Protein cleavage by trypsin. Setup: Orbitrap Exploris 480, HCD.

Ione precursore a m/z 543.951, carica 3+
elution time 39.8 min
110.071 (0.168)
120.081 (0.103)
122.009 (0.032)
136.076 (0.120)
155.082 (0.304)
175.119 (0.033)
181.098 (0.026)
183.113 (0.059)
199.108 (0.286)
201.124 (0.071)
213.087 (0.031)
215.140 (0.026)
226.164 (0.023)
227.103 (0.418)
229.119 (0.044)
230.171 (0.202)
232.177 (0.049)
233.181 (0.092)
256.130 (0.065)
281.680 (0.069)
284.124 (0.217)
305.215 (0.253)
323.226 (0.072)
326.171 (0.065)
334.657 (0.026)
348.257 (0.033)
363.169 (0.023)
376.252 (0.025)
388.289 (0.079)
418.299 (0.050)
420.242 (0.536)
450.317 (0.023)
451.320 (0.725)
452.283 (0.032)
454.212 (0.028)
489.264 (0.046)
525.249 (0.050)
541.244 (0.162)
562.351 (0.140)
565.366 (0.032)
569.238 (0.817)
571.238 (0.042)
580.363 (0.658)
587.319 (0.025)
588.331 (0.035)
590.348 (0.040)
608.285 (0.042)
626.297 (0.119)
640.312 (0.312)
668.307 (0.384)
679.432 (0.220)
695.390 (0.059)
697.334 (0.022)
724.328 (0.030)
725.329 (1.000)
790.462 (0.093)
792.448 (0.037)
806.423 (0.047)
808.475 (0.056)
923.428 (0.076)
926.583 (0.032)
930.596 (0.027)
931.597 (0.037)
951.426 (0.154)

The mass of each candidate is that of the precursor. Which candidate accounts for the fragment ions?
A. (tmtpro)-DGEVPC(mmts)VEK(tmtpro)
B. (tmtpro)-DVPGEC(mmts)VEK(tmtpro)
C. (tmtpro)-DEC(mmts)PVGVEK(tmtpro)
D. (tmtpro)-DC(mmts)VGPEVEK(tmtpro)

D.

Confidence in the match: secure
Annotated peaks: b4 (725.33) | b2 (569.24) | y1 (451.32) | y2 (580.36) | b1 (420.24) | int. PE (227.10) | b3 (668.31) | a3 (640.31) | int. GP (155.08) | int. PE-CO (199.11) | cleaved tag (305.22) | y3 (679.43) | int. GPE (284.12) | a2 (541.24) | b6 (951.43) | y2-H2O (562.35) | y4-H2O (790.46) | a6 (923.43) | int. EV-CO (201.12) | y2-H2O++ (281.68) | int. PEV (326.17) | y4 (808.48) | int. EV (229.12) | y1++ (226.16) | a4 (697.33)